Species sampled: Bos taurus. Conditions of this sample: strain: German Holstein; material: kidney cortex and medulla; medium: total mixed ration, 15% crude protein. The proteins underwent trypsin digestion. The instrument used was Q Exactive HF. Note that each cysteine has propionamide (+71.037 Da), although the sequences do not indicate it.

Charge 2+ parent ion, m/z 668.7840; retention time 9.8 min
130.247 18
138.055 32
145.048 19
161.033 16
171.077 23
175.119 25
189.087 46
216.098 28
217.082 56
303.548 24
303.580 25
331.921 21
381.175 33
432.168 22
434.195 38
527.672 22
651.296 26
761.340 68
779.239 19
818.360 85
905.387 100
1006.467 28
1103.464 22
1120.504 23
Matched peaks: 905.387 = y9 | 818.360 = y8 | 761.340 = y7 | 217.082 = b2 | 189.087 = a2 | 434.195 = y4 | 381.175 = y7(2+) | 216.098 = int(NT) | 175.119 = y1 | 1120.504 = y11 | 1103.464 = y11-NH3 | 432.168 = b4
ID: SENTSGPTEGSDR (0.99)
Chemical formula: C50H81N17O26; Error: -0.3 ppm; Intensity explained: 67%; Backbone bonds with an ion: 6 of 12; Protein match: Lysophosphatidic acid receptor 1 (LPAR1, Q28031); Position in protein: 331-343; Organism: Bos taurus